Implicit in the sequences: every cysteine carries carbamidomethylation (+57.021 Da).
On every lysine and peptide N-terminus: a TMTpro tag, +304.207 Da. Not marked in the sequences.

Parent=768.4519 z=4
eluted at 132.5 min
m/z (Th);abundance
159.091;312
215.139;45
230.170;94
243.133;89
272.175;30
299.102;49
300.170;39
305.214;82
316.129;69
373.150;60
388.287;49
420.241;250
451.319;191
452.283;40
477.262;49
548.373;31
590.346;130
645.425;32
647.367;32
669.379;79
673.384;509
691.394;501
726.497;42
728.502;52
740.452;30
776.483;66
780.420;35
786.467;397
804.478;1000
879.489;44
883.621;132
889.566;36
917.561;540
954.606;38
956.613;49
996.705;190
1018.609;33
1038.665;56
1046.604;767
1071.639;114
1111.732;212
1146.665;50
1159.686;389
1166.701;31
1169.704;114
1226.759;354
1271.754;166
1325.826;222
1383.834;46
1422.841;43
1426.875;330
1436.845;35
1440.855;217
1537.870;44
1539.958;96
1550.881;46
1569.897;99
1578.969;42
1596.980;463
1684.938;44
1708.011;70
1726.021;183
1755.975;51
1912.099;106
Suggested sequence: N[+0.9840]GLTLIELWEGLTVDDIKK
P(correct): 0.99
Also possible: none found
Chemical formula: C122[13C]21H235N25[15N]6O41
Theoretical neutral mass: 3069.7783 Da
Bonds covered: 18 of 18
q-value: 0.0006
Species: Mus musculus
Stretches of unproven order: none
Explained peaks:
y1 +K 451.32
y2 +K 883.62
y3 +I 996.71
y4 +D 1111.73
y5 +D 1226.76
y6 +V 1325.83
y7 +T 1426.88
y8 +L 1539.96
y9 +G 1596.98
y10 +E 1726.02
y11 +W 1912.10
b1 +N[+0.9840] 420.24
b2 +G 477.26
b3 +L 590.35
b4 +T 691.39
b5 +L 804.48
b6 +I 917.56
b7 +E 1046.60
b8 +L 1159.69
y9-H2O 1578.97
y10-H2O 1708.01
b4-H2O 673.38
b5-H2O 786.47
a5 776.48
a6 889.57
a7 1018.61
internal LT 215.14
internal IE 243.13
internal LW-CO 272.18
internal LW 300.17
internal WE 316.13
internal WEG 373.15
W immonium 159.09
intact tag 305.21

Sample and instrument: Source organism: Mus musculus. Experimental condition: material: chondrocytes; extract: total protein (unenriched); fraction: 12. Digestion of the proteins employed trypsin. The spectra were recorded on Orbitrap Fusion Lumos.